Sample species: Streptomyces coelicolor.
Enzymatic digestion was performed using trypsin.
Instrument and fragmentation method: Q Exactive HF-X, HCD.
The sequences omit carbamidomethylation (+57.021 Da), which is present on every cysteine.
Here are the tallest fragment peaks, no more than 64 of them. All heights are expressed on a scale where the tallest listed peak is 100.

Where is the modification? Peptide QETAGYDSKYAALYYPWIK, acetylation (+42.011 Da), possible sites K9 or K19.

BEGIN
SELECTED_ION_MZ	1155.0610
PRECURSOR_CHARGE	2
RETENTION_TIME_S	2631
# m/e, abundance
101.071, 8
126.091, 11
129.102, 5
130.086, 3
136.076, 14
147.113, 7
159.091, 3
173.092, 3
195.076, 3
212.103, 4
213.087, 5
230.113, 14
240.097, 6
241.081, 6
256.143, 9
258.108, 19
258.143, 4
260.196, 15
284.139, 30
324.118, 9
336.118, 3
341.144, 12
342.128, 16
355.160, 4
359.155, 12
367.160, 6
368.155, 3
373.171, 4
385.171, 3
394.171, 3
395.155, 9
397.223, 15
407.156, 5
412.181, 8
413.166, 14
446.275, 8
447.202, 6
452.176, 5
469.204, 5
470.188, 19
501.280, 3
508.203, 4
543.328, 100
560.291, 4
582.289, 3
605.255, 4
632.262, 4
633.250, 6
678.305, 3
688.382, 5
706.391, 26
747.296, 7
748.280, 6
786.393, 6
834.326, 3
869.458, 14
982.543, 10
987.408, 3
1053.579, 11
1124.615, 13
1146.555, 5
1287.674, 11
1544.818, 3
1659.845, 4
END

The residue carrying it is K9: QETAGYDSK(+42.01)YAALYYPWIK. A modification at K9 accounts for y2 at 260.196, y4 at 543.328 and y5 at 706.391, whereas one at K19 does not.

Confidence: 99%
Assigned peaks:
- 101.071: a1
- 126.091: immonium K(ac)-NH3
- 129.102: y1-H2O
- 130.086: y1-NH3
- 136.076: immonium Y
- 147.113: y1
- 159.091: immonium W
- 173.092: internal TA
- 230.113: a2
- 240.097: b2-H2O
- 241.081: b2-NH3
- 256.143: internal PW-CO
- 258.108: b2
- 258.143: internal SK(+42.01)
- 260.196: y2
- 284.139: internal PW
- 336.118: internal GYD
- 341.144: b3-H2O
- 342.128: b3-NH3
- 355.160: internal DSK(+42.01)-H2O
- 359.155: b3
- 373.171: internal DSK(+42.01)
- 397.223: internal PWI
- 407.156: internal AGYD
- 412.181: b4-H2O
- 413.166: b4-NH3
- 446.275: y3
- 447.202: internal YPW
- 469.204: b5-H2O
- 470.188: b5-NH3
- 543.328: y4
- 632.262: b6-H2O
- 633.250: b6-NH3
- 706.391: y5
- 747.296: b7-H2O
- 748.280: b7-NH3
- 834.326: b8-H2O
- 869.458: y6
- 982.543: y7
- 1053.579: y8
- 1124.615: y9
- 1146.555: prec-NH3++
- 1287.674: y10
- 1544.818: y12
- 1659.845: y13